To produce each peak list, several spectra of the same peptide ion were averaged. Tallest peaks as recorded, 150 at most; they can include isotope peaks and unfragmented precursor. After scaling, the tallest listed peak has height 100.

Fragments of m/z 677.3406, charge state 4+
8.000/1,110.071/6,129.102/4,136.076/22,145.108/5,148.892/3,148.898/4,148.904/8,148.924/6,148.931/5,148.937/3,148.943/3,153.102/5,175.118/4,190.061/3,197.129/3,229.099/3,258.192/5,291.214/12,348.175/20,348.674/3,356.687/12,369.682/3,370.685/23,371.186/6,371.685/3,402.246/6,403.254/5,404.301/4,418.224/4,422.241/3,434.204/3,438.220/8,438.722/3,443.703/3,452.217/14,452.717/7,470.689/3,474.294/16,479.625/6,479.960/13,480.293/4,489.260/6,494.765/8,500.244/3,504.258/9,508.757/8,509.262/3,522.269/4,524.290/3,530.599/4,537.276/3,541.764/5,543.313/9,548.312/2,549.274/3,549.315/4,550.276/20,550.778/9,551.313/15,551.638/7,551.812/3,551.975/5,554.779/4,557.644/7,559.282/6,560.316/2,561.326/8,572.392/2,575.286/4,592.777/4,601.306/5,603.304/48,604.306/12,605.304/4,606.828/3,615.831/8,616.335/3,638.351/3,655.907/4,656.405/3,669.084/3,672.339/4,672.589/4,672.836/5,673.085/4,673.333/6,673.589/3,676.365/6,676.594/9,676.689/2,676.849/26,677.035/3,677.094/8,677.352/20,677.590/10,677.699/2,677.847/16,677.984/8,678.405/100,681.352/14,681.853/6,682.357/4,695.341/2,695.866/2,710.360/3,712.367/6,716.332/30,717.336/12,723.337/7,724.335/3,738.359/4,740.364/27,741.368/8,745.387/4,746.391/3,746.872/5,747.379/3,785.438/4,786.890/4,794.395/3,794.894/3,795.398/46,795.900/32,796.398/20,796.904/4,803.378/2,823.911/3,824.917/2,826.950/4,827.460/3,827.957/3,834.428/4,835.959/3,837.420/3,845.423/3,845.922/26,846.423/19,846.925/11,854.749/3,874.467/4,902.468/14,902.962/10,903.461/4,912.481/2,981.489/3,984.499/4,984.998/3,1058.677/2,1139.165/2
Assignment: (itraq4)-IC(cam)ANHYITPMMELK(itraq4)PNAGSDR [confident]
Chemical formula: C110[13C]6H188N32[15N]2O34S3 | Theoretical neutral mass: 2705.3331 Da | Matched intensity: 52% | Cleavages seen: 15 of 20 | Residues whose order the peaks leave open: P15-D20
Peaks accounted for:
* 110.071 = imm H
* 136.076 = imm Y
* 145.108 = cleaved tag
* 175.118 = y1
* 229.099 = int(PM)
* 258.192 = b1
* 370.685 = b5(2+)
* 371.186 = b5(2+) 13C
* 371.685 = b5(2+) 13C2
* 418.224 = b2
* 443.703 = b6-NH3(2+)
* 452.217 = b6(2+)
* 452.717 = b6(2+) 13C
* 489.260 = b3
* 494.765 = y8(2+)
* 500.244 = b7-NH3(2+)
* 508.757 = b7(2+)
* 509.262 = b7(2+) 13C
* 530.599 = y13(3+)
* 550.276 = b8-H2O(2+)
* 550.778 = b8-H2O(2+) 13C
* 551.313 = y9(2+)
* 551.812 = y9(2+) 13C
* 559.282 = b8(2+)
* 603.304 = b4
* 604.306 = b4 13C
* 605.304 = b4 13C2
* 606.828 = y10-H2O(2+)
* 615.831 = y10(2+)
* 616.335 = y10(2+) 13C
* 672.836 = p-H2O(4+)
* 673.085 = p-NH3(4+)
* 673.333 = b10(2+)
* 681.352 = y11(2+)
* 681.853 = y11(2+) 13C
* 682.357 = y11(2+) 13C2
* 712.367 = a5
* 716.332 = y7
* 717.336 = y7 13C
* 723.337 = b5-NH3
* 724.335 = b5-NH3 13C
* 738.359 = y12-NH3(2+)
* 740.364 = b5
* 741.368 = b5 13C
* 746.872 = y12(2+)
* 747.379 = y12(2+) 13C
* 786.890 = y13-NH3(2+)
* 795.398 = y13(2+)
* 795.900 = y13(2+) 13C
* 796.398 = y13(2+) 13C2
* 796.904 = y13(2+) 13C3
* 803.378 = b12(2+)
* 845.922 = y14(2+)
* 846.423 = y14(2+) 13C
* 846.925 = y14(2+) 13C2
* 874.467 = int(PMMELK(itraq4))
* 902.468 = y15(2+)
* 902.962 = y15(2+) 13C
* 903.461 = y15(2+) 13C2

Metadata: The sample material stems from Plasmodium falciparum. Fragmentation: HCD.